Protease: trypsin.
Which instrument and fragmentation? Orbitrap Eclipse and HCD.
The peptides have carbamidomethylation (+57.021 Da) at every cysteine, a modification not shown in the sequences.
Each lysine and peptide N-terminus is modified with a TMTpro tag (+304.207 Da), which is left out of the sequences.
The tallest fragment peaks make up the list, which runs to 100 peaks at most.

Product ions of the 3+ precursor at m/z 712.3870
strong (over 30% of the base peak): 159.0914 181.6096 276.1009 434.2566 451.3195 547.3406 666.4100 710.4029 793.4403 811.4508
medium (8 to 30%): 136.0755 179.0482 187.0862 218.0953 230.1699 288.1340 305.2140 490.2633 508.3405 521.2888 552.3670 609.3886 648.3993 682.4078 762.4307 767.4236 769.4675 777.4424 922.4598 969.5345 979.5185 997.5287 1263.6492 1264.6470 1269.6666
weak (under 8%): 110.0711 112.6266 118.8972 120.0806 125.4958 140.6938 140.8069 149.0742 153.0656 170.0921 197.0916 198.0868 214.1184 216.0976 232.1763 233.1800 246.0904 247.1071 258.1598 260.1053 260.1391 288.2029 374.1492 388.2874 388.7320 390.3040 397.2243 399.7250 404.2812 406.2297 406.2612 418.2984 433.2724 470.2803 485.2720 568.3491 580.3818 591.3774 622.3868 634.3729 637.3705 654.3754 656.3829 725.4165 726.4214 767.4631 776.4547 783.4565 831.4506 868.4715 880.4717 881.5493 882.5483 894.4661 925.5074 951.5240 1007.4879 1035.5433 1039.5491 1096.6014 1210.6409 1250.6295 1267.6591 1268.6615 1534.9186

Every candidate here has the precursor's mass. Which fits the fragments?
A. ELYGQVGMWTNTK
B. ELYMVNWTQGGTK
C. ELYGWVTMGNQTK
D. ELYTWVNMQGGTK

Which one? D, ELYTWVNMQGGTK.

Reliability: almost certain
Peak identities:
451.3195: y1
552.3670: y2
609.3886: y3
666.4100: y4
925.5074: y6
1039.5491: y7
434.2566: b1
547.3406: b2
710.4029: b3
811.4508: b4
997.5287: b5
1096.6014: b6
1210.6409: b7
591.3774: y3-H2O
648.3993: y4-H2O
776.4547: y5-H2O
777.4424: y5-NH3
388.7320: y5-H2O^2
793.4403: b4-H2O
979.5185: b5-H2O
406.2612: a1
682.4078: a3
783.4565: a4
969.5345: a5
198.0868: int(GGT-H2O)
214.1184: int(VN)
216.0976: int(GGT)
218.0953: int(NM-CO)
246.0904: int(NM)
260.1053: int(MQ)
260.1391: int(TW-CO)
288.1340: int(TW)
374.1492: int(NMQ)
136.0755: immonium Y
159.0914: immonium W
305.2140: tag ion